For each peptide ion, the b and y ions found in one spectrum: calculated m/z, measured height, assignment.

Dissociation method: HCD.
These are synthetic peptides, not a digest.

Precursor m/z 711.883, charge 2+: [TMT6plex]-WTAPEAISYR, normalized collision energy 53
  175.119,100 "y1"
  338.182,18 "y2"
  416.250,66 "b1"
  425.214,11 "y3"
  517.297,56 "b2"
  538.298,3 "y4"
  588.334,52 "b3"
  609.336,9 "y5"
  685.387,2 "b4"
  738.378,1 "y6"
  814.430,16 "b5"
  835.431,3 "y7"
  885.467,1 "b6"
  906.468,3 "y8"
  1007.516,1 "y9"

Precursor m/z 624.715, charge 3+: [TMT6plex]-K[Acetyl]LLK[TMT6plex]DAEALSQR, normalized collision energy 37
  175.119,55 "y1"
  303.178,5 "y2"
  390.210,7 "y3"
  400.276,44 "b1"
  492.355,14 "b4++"
  503.294,4 "y4"
  513.360,24 "b2"
  549.868,100 "b5++"
  574.331,34 "y5"
  585.387,25 "b6++"
  623.851,19 "y9++"
  626.444,13 "b3"
  649.908,87 "b7++"
  680.393,22 "y10++"
  685.426,82 "b8++"
  703.373,8 "y6"
  736.935,41 "y11++"
  741.968,34 "b9++"
  774.410,63 "y7"
  785.484,21 "b10++"
  849.514,26 "b11++"
  889.437,16 "y8"

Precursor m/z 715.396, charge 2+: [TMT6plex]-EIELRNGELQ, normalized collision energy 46
  147.076,29 "y1"
  260.160,8 "y2"
  359.213,59 "b1"
  435.766,6 "b5++"
  446.225,2 "y4"
  472.297,38 "b2"
  521.298,2 "b7++"
  585.819,6 "b8++"
  601.339,100 "b3"
  714.424,26 "b4"
  716.369,4 "y6"
  829.453,17 "y7"
  870.525,1 "b5"
  958.495,4 "y8"
  1071.579,6 "y9"

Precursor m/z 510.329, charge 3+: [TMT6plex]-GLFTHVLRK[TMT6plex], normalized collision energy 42
  287.192,18 "b1"
  323.234,4 "y3++"
  372.768,4 "y4++"
  376.276,100 "y1"
  393.229,37 "b5++"
  400.276,34 "b2"
  441.298,6 "y5++"
  442.763,10 "b6++"
  491.822,9 "y6++"
  499.305,4 "b7++"
  532.377,3 "y2"
  547.344,37 "b3"
  565.356,10 "y7++"
  577.356,4 "b8++"
  621.898,5 "y8++"
  645.461,4 "y3"
  648.392,69 "b4"
  744.529,5 "y4"
  785.451,14 "b5"
  881.588,3 "y5"
  884.519,7 "b6"

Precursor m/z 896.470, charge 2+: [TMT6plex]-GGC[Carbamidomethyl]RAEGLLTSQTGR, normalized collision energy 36
  175.119,96 "y1"
  232.140,18 "y2"
  287.192,12 "b1"
  333.188,21 "y3"
  461.247,15 "y4"
  515.769,19 "b8++"
  548.279,29 "y5"
  572.311,12 "b9++"
  660.345,38 "b4"
  666.351,22 "b11++"
  730.380,51 "b12++"
  731.382,18 "b5"
  753.378,29 "y14++"
  780.904,16 "b13++"
  809.414,44 "b14++"
  860.425,63 "b6"
  932.516,100 "y9"
  1061.559,19 "y10"
  1132.596,52 "y11"
  1143.614,18 "b9"
  1244.662,25 "b10"
  1617.822,56 "b14"

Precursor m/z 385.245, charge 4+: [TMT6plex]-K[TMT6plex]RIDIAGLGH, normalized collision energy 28
  156.077,48 "y1"
  213.098,14 "y2"
  248.515,2 "b2+++"
  324.552,97 "b4+++"
  326.182,2 "y3"
  362.246,3 "b5+++"
  372.268,2 "b2++"
  383.204,11 "y4"
  385.925,8 "b6+++"
  404.932,31 "b7+++"
  442.627,16 "b8+++"
  454.241,9 "y5"
  461.634,49 "b9+++"
  486.324,13 "b4++"
  542.866,3 "b5++"
  567.325,11 "y6"
  578.384,8 "b6++"
  606.895,100 "b7++"
  663.437,2 "b8++"

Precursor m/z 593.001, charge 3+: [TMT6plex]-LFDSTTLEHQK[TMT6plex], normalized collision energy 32
  321.200,89 "y3++"
  343.254,11 "b1"
  376.276,63 "y1"
  385.722,16 "y4++"
  442.264,11 "y5++"
  492.787,11 "y6++"
  504.334,100 "y2"
  586.827,21 "y8++"
  605.350,32 "b3"
  637.335,26 "b9++"
  641.393,68 "y3"
  692.382,11 "b4"
  701.364,16 "b10++"
  717.875,11 "y10++"
  770.436,32 "y4"
  793.429,21 "b5"
  883.520,11 "y5"
  894.477,47 "b6"
  1007.561,21 "b7"
  1136.604,63 "b8"

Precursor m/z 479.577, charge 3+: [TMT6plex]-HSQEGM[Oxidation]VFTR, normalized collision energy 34
  175.119,42 "y1"
  184.118,14 "b1++"
  227.634,13 "b2++"
  261.655,3 "y4++"
  276.167,26 "y2"
  291.664,62 "b3++"
  335.173,5 "y5++"
  356.185,48 "b4++"
  363.684,2 "y6++"
  367.229,77 "b1"
  384.696,100 "b5++"
  423.235,97 "y3"
  454.261,43 "b2"
  507.747,3 "b7++"
  522.303,79 "y4"
  582.320,22 "b3"
  669.339,12 "y5"
  711.362,11 "b4"
  726.360,29 "y6"
  768.384,14 "b5"
  855.403,14 "y7"
  915.419,4 "b6"

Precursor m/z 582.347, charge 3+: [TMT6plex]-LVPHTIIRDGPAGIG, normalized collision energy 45
  189.123,4 "y2"
  338.721,7 "b4++"
  343.254,69 "b1"
  389.245,10 "b5++"
  414.235,1 "y5"
  442.323,100 "b2"
  445.787,2 "b6++"
  502.329,1 "b7++"
  539.375,5 "b3"
  580.379,1 "b8++"
  637.893,1 "b9++"
  666.404,3 "b10++"
  676.434,2 "b4"
  742.384,1 "y8"
  855.468,4 "y9"
  968.552,4 "y10"
  1069.600,4 "y11"

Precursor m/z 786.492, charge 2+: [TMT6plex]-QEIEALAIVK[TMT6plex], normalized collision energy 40
  358.229,57 "b1"
  376.276,76 "y1"
  475.344,52 "y2"
  487.271,100 "b2"
  588.428,26 "y3"
  600.355,36 "b3"
  659.465,27 "y4"
  729.398,64 "b4"
  800.435,61 "b5"
  843.586,11 "y6"
  913.519,38 "b6"
  972.629,6 "y7"
  984.556,35 "b7"
  1085.713,3 "y8"
  1097.640,9 "b8"
  1196.709,4 "b9"
  1214.756,3 "y9"

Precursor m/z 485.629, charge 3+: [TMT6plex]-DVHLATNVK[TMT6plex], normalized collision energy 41
  291.166,59 "b3++"
  345.197,52 "b1"
  347.708,9 "b4++"
  376.276,75 "y1"
  383.226,4 "b5++"
  444.266,100 "b2"
  475.344,18 "y2"
  581.324,62 "b3"
  589.387,14 "y3"
  690.435,13 "y4"
  694.409,4 "b4"
  761.472,9 "y5"
  874.556,1 "y6"